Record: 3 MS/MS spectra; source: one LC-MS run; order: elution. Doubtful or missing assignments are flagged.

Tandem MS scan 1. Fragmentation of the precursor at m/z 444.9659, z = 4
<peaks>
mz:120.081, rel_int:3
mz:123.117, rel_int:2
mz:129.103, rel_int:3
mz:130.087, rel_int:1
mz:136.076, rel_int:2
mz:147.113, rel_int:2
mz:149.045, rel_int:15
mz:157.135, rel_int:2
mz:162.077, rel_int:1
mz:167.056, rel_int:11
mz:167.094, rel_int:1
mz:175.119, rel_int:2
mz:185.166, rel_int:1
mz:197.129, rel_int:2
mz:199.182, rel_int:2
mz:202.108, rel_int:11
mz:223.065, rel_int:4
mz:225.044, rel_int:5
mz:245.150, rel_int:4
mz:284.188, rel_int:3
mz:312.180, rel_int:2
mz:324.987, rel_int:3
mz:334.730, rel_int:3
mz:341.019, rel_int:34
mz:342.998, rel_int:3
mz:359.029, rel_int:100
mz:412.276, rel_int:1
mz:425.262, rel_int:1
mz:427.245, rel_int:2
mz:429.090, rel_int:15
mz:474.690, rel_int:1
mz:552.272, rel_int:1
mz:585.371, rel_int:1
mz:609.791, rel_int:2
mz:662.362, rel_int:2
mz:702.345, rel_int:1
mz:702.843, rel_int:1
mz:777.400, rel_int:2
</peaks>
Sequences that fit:
1) (+57.02)-HQADAC(+57.02)HAYQIIHR [less likely]
Measured neutral mass: 1775.834 Da
Peak assignments:
<peaks>
mz:120.081, rel_int:3, assignment:n/a
mz:123.117, rel_int:2, assignment:n/a
mz:129.103, rel_int:3, assignment:n/a
mz:130.087, rel_int:1, assignment:n/a
mz:136.076, rel_int:2, assignment:imm Y
mz:147.113, rel_int:2, assignment:n/a
mz:149.045, rel_int:15, assignment:n/a
mz:157.135, rel_int:2, assignment:n/a
mz:162.077, rel_int:1, assignment:b2²⁺
mz:167.056, rel_int:11, assignment:n/a
mz:167.094, rel_int:1, assignment:a1
mz:175.119, rel_int:2, assignment:y1
mz:185.166, rel_int:1, assignment:n/a
mz:197.129, rel_int:2, assignment:n/a
mz:199.182, rel_int:2, assignment:n/a
mz:202.108, rel_int:11, assignment:n/a
mz:223.065, rel_int:4, assignment:n/a
mz:225.044, rel_int:5, assignment:n/a
mz:245.150, rel_int:4, assignment:n/a
mz:284.188, rel_int:3, assignment:n/a
mz:312.180, rel_int:2, assignment:y2
mz:324.987, rel_int:3, assignment:n/a
mz:334.730, rel_int:3, assignment:n/a
mz:341.019, rel_int:34, assignment:n/a
mz:342.998, rel_int:3, assignment:n/a
mz:359.029, rel_int:100, assignment:n/a
mz:412.276, rel_int:1, assignment:n/a
mz:425.262, rel_int:1, assignment:y3
mz:427.245, rel_int:2, assignment:n/a
mz:429.090, rel_int:15, assignment:n/a
mz:474.690, rel_int:1, assignment:b8²⁺
mz:552.272, rel_int:1, assignment:n/a
mz:585.371, rel_int:1, assignment:n/a
mz:609.791, rel_int:2, assignment:n/a
mz:662.362, rel_int:2, assignment:n/a
mz:702.345, rel_int:1, assignment:n/a
mz:702.843, rel_int:1, assignment:n/a
mz:777.400, rel_int:2, assignment:n/a
</peaks>

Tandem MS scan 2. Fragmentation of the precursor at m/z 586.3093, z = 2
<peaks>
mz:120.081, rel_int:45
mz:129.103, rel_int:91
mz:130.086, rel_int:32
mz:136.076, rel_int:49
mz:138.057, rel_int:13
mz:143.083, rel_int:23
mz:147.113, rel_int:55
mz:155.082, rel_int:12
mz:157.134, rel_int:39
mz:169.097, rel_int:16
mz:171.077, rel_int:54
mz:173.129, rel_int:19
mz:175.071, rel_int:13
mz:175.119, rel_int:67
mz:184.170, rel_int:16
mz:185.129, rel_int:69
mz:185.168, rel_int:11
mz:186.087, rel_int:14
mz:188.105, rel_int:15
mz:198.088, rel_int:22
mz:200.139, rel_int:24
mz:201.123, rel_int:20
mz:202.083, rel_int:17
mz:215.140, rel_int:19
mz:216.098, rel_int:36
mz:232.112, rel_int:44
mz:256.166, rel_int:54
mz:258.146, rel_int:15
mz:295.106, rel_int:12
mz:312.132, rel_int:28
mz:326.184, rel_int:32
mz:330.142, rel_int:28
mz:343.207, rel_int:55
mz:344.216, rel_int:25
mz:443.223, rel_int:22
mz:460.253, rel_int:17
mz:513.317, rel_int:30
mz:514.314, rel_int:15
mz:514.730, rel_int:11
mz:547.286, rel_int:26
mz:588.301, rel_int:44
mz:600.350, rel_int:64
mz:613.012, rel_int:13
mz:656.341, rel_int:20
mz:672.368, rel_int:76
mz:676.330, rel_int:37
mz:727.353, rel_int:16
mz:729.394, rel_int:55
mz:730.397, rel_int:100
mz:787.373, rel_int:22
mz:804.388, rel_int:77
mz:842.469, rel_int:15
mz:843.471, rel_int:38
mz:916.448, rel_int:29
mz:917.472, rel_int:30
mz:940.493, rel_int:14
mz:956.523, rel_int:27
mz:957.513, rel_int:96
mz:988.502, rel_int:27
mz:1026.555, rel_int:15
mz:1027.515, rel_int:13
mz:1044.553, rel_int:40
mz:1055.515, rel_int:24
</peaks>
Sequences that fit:
1) (+57.02)-ASNLESGIPAR [more likely than not]
Measured neutral mass: 1170.604 Da
Peak assignments:
<peaks>
mz:120.081, rel_int:45, assignment:n/a
mz:129.103, rel_int:91, assignment:n/a
mz:130.086, rel_int:32, assignment:n/a
mz:136.076, rel_int:49, assignment:n/a
mz:138.057, rel_int:13, assignment:n/a
mz:143.083, rel_int:23, assignment:n/a
mz:147.113, rel_int:55, assignment:n/a
mz:155.082, rel_int:12, assignment:n/a
mz:157.134, rel_int:39, assignment:n/a
mz:169.097, rel_int:16, assignment:n/a
mz:171.077, rel_int:54, assignment:n/a
mz:173.129, rel_int:19, assignment:n/a
mz:175.071, rel_int:13, assignment:n/a
mz:175.119, rel_int:67, assignment:y1
mz:184.170, rel_int:16, assignment:n/a
mz:185.129, rel_int:69, assignment:n/a
mz:185.168, rel_int:11, assignment:n/a
mz:186.087, rel_int:14, assignment:n/a
mz:188.105, rel_int:15, assignment:a2
mz:198.088, rel_int:22, assignment:b2-H2O
mz:200.139, rel_int:24, assignment:n/a
mz:201.123, rel_int:20, assignment:n/a
mz:202.083, rel_int:17, assignment:n/a
mz:215.140, rel_int:19, assignment:n/a
mz:216.098, rel_int:36, assignment:b2
mz:232.112, rel_int:44, assignment:n/a
mz:256.166, rel_int:54, assignment:n/a
mz:258.146, rel_int:15, assignment:int(SGI)
mz:295.106, rel_int:12, assignment:n/a
mz:312.132, rel_int:28, assignment:b3-H2O
mz:326.184, rel_int:32, assignment:y3-NH3
mz:330.142, rel_int:28, assignment:b3
mz:343.207, rel_int:55, assignment:y3
mz:344.216, rel_int:25, assignment:n/a
mz:443.223, rel_int:22, assignment:b4
mz:460.253, rel_int:17, assignment:n/a
mz:513.317, rel_int:30, assignment:y5
mz:514.314, rel_int:15, assignment:n/a
mz:514.730, rel_int:11, assignment:n/a
mz:547.286, rel_int:26, assignment:n/a
mz:588.301, rel_int:44, assignment:n/a
mz:600.350, rel_int:64, assignment:y6
mz:613.012, rel_int:13, assignment:n/a
mz:656.341, rel_int:20, assignment:n/a
mz:672.368, rel_int:76, assignment:n/a
mz:676.330, rel_int:37, assignment:n/a
mz:727.353, rel_int:16, assignment:n/a
mz:729.394, rel_int:55, assignment:y7
mz:730.397, rel_int:100, assignment:n/a
mz:787.373, rel_int:22, assignment:n/a
mz:804.388, rel_int:77, assignment:n/a
mz:842.469, rel_int:15, assignment:y8
mz:843.471, rel_int:38, assignment:n/a
mz:916.448, rel_int:29, assignment:n/a
mz:917.472, rel_int:30, assignment:n/a
mz:940.493, rel_int:14, assignment:n/a
mz:956.523, rel_int:27, assignment:y9
mz:957.513, rel_int:96, assignment:n/a
mz:988.502, rel_int:27, assignment:n/a
mz:1026.555, rel_int:15, assignment:n/a
mz:1027.515, rel_int:13, assignment:n/a
mz:1044.553, rel_int:40, assignment:n/a
mz:1055.515, rel_int:24, assignment:n/a
</peaks>

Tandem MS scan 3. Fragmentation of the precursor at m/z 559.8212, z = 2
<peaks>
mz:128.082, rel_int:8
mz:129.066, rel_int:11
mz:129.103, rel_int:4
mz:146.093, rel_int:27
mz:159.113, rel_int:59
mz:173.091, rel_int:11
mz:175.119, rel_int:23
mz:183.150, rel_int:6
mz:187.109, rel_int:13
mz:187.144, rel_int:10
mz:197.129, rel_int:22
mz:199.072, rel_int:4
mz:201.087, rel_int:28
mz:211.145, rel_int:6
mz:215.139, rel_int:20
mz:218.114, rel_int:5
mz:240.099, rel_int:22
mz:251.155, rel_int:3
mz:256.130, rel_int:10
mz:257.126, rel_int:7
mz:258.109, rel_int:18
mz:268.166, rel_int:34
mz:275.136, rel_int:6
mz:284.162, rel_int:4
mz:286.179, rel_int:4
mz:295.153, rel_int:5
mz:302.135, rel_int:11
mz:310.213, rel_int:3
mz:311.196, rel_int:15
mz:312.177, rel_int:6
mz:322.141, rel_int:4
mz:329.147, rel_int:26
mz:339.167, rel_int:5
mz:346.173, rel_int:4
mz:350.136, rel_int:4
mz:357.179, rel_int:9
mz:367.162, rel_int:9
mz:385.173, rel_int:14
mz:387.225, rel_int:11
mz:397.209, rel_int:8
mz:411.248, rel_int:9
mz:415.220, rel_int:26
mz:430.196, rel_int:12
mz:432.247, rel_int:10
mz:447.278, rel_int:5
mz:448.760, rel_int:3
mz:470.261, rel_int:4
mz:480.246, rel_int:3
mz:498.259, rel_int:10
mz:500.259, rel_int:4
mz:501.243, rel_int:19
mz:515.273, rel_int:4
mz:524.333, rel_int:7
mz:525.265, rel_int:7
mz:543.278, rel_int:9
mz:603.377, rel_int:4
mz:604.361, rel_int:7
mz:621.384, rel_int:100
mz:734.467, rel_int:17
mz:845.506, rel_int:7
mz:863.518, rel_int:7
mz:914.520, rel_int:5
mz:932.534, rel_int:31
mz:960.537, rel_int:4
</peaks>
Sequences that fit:
1) SVS(-18.01)ELPIVHR [more likely than not]
2) SVSE(-18.01)LPIVHR [less likely]
Measured neutral mass: 1117.628 Da
Peak assignments (best match):
<peaks>
mz:128.082, rel_int:8, assignment:n/a
mz:129.066, rel_int:11, assignment:n/a
mz:129.103, rel_int:4, assignment:n/a
mz:146.093, rel_int:27, assignment:n/a
mz:159.113, rel_int:59, assignment:a2
mz:173.091, rel_int:11, assignment:n/a
mz:175.119, rel_int:23, assignment:y1
mz:183.150, rel_int:6, assignment:int(LP-CO)
mz:187.109, rel_int:13, assignment:b2
mz:187.144, rel_int:10, assignment:n/a
mz:197.129, rel_int:22, assignment:n/a
mz:199.072, rel_int:4, assignment:int(S(-18.01)E)
mz:201.087, rel_int:28, assignment:n/a
mz:211.145, rel_int:6, assignment:int(LP)
mz:215.139, rel_int:20, assignment:n/a
mz:218.114, rel_int:5, assignment:n/a
mz:240.099, rel_int:22, assignment:n/a
mz:251.155, rel_int:3, assignment:n/a
mz:256.130, rel_int:10, assignment:b3
mz:257.126, rel_int:7, assignment:n/a
mz:258.109, rel_int:18, assignment:n/a
mz:268.166, rel_int:34, assignment:n/a
mz:275.136, rel_int:6, assignment:n/a
mz:284.162, rel_int:4, assignment:n/a
mz:286.179, rel_int:4, assignment:n/a
mz:295.153, rel_int:5, assignment:y2-NH3
mz:302.135, rel_int:11, assignment:n/a
mz:310.213, rel_int:3, assignment:int(PIV)
mz:311.196, rel_int:15, assignment:y5²⁺
mz:312.177, rel_int:6, assignment:y2
mz:322.141, rel_int:4, assignment:n/a
mz:329.147, rel_int:26, assignment:n/a
mz:339.167, rel_int:5, assignment:n/a
mz:346.173, rel_int:4, assignment:n/a
mz:350.136, rel_int:4, assignment:n/a
mz:357.179, rel_int:9, assignment:a4
mz:367.162, rel_int:9, assignment:b4-H2O
mz:385.173, rel_int:14, assignment:b4
mz:387.225, rel_int:11, assignment:n/a
mz:397.209, rel_int:8, assignment:n/a
mz:411.248, rel_int:9, assignment:y3
mz:415.220, rel_int:26, assignment:n/a
mz:430.196, rel_int:12, assignment:n/a
mz:432.247, rel_int:10, assignment:n/a
mz:447.278, rel_int:5, assignment:n/a
mz:448.760, rel_int:3, assignment:n/a
mz:470.261, rel_int:4, assignment:a5
mz:480.246, rel_int:3, assignment:b5-H2O
mz:498.259, rel_int:10, assignment:b5
mz:500.259, rel_int:4, assignment:n/a
mz:501.243, rel_int:19, assignment:n/a
mz:515.273, rel_int:4, assignment:n/a
mz:524.333, rel_int:7, assignment:y4
mz:525.265, rel_int:7, assignment:n/a
mz:543.278, rel_int:9, assignment:n/a
mz:603.377, rel_int:4, assignment:n/a
mz:604.361, rel_int:7, assignment:y5-NH3
mz:621.384, rel_int:100, assignment:y5
mz:734.467, rel_int:17, assignment:y6
mz:845.506, rel_int:7, assignment:y7-H2O
mz:863.518, rel_int:7, assignment:y7
mz:914.520, rel_int:5, assignment:y8-H2O
mz:932.534, rel_int:31, assignment:y8
mz:960.537, rel_int:4, assignment:n/a
</peaks>

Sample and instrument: The origin of the sample is Homo sapiens. The protein sample was treated with trypsin for digestion. Recorded with HCD fragmentation (instrument: LTQ Orbitrap).